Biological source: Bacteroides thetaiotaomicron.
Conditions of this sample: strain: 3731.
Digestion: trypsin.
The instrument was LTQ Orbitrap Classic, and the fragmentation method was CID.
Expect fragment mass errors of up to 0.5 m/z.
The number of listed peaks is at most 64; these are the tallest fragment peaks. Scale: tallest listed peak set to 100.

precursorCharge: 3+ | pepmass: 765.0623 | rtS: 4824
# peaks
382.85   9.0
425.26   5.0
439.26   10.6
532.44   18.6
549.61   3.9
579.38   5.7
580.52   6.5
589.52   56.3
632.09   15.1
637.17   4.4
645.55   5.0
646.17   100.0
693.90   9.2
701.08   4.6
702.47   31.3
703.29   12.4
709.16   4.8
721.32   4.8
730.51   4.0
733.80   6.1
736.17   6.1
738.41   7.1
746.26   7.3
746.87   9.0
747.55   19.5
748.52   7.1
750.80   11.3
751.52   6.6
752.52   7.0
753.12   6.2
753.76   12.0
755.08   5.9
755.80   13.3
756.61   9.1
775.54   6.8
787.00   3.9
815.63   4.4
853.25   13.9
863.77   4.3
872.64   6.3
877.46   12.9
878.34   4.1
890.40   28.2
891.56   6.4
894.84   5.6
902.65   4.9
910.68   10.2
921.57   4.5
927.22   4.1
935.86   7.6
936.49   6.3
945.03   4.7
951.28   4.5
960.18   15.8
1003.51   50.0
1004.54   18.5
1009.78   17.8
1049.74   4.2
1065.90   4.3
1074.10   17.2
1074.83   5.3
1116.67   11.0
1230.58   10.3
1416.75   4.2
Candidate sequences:
#1 RADHVNALWNIIDWDVVEK - almost certain
Mods: none | Molecular formula: C104H157N29O30 | Precursor error: -0.0 ppm | Share of listed intensity explained: 63% | Cleavages seen: 13 of 18 | Neutral mass: 2292.165 Da | Order taken from the database: R1-V5, N6-A7
Peaks accounted for:
m/z 646.17: b11 2+
m/z 589.52: b10 2+
m/z 1003.51: y8
m/z 702.47: b12 2+
m/z 890.40: y7
m/z 532.44: b9 2+
m/z 1004.54: y8 isotope
m/z 1009.78: b17 2+
m/z 1074.10: b18 2+
m/z 960.18: b16 2+
m/z 853.25: b14 2+
m/z 877.46: b8
m/z 750.80: b13-H2O 2+
m/z 1116.67: y9
m/z 439.26: b8 2+
m/z 1230.58: y10
m/z 910.68: b15 2+
m/z 382.85: b7 2+
m/z 775.54: y6
m/z 891.56: y7 isotope
m/z 579.38: b5
m/z 1416.75: y11
m/z 878.34: b8 isotope